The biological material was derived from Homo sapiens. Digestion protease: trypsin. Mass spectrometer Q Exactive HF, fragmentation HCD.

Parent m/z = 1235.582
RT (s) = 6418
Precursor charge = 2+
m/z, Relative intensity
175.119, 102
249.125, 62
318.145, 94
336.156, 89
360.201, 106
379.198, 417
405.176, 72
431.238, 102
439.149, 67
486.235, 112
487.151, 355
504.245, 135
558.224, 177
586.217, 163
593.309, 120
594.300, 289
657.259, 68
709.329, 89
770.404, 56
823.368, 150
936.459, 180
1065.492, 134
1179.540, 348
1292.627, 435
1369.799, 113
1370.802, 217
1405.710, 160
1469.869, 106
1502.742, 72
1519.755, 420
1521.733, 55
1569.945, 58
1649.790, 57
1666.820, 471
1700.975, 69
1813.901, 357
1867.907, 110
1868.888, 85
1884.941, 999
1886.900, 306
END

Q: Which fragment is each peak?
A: {"175.119": "y1", "249.125": "b2", "318.145": "b3-H2O", "336.156": "b3", "360.201": "y3", "431.238": "y4", "439.149": "TSC(+47.98)V internal", "487.151": "b4", "558.224": "a5", "586.217": "b5", "594.300": "y5", "657.259": "b6", "709.329": "y6", "823.368": "y7", "936.459": "y8", "1065.492": "y9", "1179.540": "y10", "1292.627": "y11", "1405.710": "y12", "1502.742": "y13-NH3", "1519.755": "y13", "1649.790": "y14-NH3", "1666.820": "y14", "1813.901": "y15", "1867.907": "y16-NH3", "1884.941": "y16"}

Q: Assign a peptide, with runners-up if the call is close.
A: FTSC(+47.98)VAFFNILNELNDYAGQR (fairly confident)

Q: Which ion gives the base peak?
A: The peak at m/z 1884.941 is assigned to y16, which represents the last 16 residues (AFFNILNELNDYAGQR), charge 1+.

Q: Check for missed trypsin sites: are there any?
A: Zero missed sites.

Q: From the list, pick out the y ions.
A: y1, y3, y4, y5, y6, y7, y8, y9, y10, y11, y12, y13, y14, y15 and y16.